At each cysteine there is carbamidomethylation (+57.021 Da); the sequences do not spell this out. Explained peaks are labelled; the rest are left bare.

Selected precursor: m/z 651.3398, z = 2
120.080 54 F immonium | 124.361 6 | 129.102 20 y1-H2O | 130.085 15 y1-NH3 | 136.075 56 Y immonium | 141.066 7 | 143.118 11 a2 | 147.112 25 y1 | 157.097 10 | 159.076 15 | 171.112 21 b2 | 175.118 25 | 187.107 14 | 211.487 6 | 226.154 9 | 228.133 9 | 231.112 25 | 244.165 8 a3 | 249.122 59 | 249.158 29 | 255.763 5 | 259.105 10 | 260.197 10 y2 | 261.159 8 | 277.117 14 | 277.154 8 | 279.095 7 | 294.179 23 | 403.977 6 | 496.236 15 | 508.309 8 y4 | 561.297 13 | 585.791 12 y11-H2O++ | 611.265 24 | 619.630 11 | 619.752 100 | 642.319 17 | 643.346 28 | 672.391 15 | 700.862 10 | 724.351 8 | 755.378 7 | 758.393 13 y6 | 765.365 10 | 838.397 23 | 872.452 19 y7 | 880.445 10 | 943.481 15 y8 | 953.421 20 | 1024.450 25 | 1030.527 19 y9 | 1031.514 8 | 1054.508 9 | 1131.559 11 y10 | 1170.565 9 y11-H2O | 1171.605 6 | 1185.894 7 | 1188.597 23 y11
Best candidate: IGTSANSYTFLK
Estimated probability: 0.99
Chemical formula: C59H92N14O19 | Calculated monoisotopic mass: 1300.6663 Da | Error: -1.0 ppm | Bond coverage: 9 of 11 | Source protein: Probable [pyruvate dehydrogenase (acetyl-transferring)] kinase, mitochondrial (pdhk-2, Q02332) | Location: 41-52 | Taxon: Caenorhabditis elegans

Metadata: In terms of species, the sample is from Caenorhabditis elegans. Experimental condition: material: embryos; treatment: heat stress (26 °C); extract: GFP-Trap immunoprecipitation. The digestion used trypsin. The instrument was Orbitrap Exploris 480, and the fragmentation method was HCD.